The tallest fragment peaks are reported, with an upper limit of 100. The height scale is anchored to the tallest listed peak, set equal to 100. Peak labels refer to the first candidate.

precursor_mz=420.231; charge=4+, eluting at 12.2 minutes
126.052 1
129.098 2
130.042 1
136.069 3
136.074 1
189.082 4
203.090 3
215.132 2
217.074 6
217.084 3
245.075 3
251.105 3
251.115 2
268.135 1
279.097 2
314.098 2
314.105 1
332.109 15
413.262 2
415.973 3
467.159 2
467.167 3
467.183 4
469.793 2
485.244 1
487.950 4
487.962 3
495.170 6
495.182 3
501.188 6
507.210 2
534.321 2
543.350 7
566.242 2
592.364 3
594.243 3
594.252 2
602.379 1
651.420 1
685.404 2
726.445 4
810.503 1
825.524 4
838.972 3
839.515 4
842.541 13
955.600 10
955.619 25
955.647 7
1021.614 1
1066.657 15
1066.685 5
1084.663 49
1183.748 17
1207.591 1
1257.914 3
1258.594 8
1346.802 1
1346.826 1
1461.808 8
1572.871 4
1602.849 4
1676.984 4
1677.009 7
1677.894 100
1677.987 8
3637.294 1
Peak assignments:
  842.541 y7
  955.619 y8
  1084.663 y9
  1183.748 y10
  592.364 y10^2+
  1346.802 y11
  1461.808 y12
  487.950 y12^3+
  217.084 b2
  332.109 b3
  495.170 b4
  594.243 b5
  1602.849 b13
  726.445 y6-NH3
  825.524 y7-NH3
  413.262 y7-NH3^2+
  469.793 y8-NH3^2+
  1066.657 y9-H2O
  534.321 y9-NH3^2+
  1572.871 y13-H2O
  314.098 b3-H2O
  189.082 a2
  467.183 a4
  566.242 a5
  415.973 precursor-NH3^4+
  1677.894 precursor
  245.075 ED internal
  251.105 DY-CO internal
  279.097 DY internal
  507.210 EDYV internal
  136.074 Imm-Y
Putative peptide: SEDYVELVQRKRVG
Certainty: almost certain
Explained intensity: 72% | Cleavages seen: 7 of 13 | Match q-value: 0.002 | Source protein: Multifunctional procollagen lysine hydroxylase and glycosyltransferase LH3 (PLOD3, O60568)

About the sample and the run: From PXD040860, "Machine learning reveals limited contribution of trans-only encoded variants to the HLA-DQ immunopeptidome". Biological source: Homo sapiens. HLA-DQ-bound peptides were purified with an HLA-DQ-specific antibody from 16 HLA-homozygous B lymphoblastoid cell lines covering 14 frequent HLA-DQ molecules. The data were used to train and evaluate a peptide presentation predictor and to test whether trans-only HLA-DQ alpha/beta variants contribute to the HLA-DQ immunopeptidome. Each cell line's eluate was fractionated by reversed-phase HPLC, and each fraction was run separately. HLA-DQ affinity purification with SPVL3 antibody from cell pellets, acid elution, offline C18 RP-HPLC fractionation at pH 2 (2-min fractions), with iRT peptides added; nanoLC C18 gradient, TripleTOF 5600, positive mode IDA with CID. Sample details: run type: fraction series; strain: IHW09061; material: HLA-homozygous B lymphoblastoid cells; medium: RPMI with 15% fetal bovine serum and sodium pyruvate; extract: HLA-DQ-bound peptides (SPVL3 antibody affinity eluate); fraction: RP-HPLC fraction 19. Digestion enzyme: none used. The instrument in this experiment was TripleTOF 5600.